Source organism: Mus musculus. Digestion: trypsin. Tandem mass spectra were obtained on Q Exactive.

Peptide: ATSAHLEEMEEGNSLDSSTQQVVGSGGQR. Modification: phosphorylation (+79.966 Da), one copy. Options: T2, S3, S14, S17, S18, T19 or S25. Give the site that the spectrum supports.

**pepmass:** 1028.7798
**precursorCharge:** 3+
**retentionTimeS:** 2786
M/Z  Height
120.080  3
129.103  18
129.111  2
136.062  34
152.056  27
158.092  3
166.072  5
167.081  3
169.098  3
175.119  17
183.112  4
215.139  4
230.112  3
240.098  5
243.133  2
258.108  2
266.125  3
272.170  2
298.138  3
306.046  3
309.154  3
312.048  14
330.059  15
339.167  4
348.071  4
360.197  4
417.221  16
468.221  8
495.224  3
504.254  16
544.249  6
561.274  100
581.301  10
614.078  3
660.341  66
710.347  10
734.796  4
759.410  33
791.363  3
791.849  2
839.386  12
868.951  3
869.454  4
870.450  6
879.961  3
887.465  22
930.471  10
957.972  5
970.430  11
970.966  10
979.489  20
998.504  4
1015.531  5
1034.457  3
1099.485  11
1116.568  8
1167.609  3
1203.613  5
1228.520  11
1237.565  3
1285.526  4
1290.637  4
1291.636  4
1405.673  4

What is seen for y_13 at 1290.637 and y_14 at 1405.673 fits S14 and does not fit S17. S14, not S18, is consistent with y_12 at 1203.613, y_13 at 1290.637 and y_14 at 1405.673. Ion evidence (y_11 at 1116.568, y_12 at 1203.613 and y_14 at 1405.673) fits S14, not T19. The answer is S14, corresponding to ATSAHLEEMEEGNS(ph)LDSSTQQVVGSGGQR.

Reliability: very high
Marked peaks: 158.092 = y_1-NH3, 175.119 = y_1, 215.139 = int(LE-CO), 230.112 = int(TQ), 243.133 = int(LE), 360.197 = y_3, 417.221 = y_4, 468.221 = b_5, 504.254 = y_5, 544.249 = y_6-NH3, 561.274 = y_6, 581.301 = b_6, 660.341 = y_7, 710.347 = b_7, 734.796 = b_14-H3PO4²⁺, 759.410 = y_8, 839.386 = b_8, 869.454 = y_9-H2O, 870.450 = y_9-NH3, 887.465 = y_9, 970.430 = b_9, 998.504 = y_10-NH3, 1015.531 = y_10, 1099.485 = b_10, 1116.568 = y_11, 1203.613 = y_12, 1228.520 = b_11, 1285.526 = b_12, 1290.637 = y_13, 1291.636 = y_13 iso1, 1405.673 = y_14